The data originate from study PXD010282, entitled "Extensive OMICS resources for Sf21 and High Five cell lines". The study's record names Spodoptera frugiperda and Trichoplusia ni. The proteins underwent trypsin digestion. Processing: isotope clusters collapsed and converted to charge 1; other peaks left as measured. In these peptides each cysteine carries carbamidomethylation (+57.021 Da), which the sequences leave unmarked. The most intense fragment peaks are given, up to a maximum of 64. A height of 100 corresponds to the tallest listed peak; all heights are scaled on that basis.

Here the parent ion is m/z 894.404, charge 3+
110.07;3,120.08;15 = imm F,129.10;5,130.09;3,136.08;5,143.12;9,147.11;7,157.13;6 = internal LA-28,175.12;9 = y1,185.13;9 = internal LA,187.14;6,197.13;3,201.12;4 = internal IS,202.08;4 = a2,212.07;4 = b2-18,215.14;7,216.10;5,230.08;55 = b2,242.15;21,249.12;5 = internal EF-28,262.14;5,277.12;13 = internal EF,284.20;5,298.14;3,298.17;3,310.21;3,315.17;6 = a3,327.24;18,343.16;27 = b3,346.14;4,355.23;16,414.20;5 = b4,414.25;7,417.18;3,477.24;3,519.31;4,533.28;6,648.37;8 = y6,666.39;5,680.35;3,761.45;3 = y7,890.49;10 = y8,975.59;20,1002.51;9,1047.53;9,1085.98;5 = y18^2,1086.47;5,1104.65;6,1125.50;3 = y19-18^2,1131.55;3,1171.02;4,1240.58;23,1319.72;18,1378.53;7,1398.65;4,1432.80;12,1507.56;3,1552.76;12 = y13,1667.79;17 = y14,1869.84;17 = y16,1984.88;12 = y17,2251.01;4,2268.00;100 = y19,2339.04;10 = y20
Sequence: DNLAPWDSDDRDEFDEISIVSSR
Confidence in the match: very high, 99%
Elemental formula: C113H169N31O45; Monoisotopic mass: 2680.1889 Da; Explained intensity: 55%; Bond coverage: 12 of 22; Neutral mass: 2680.190 Da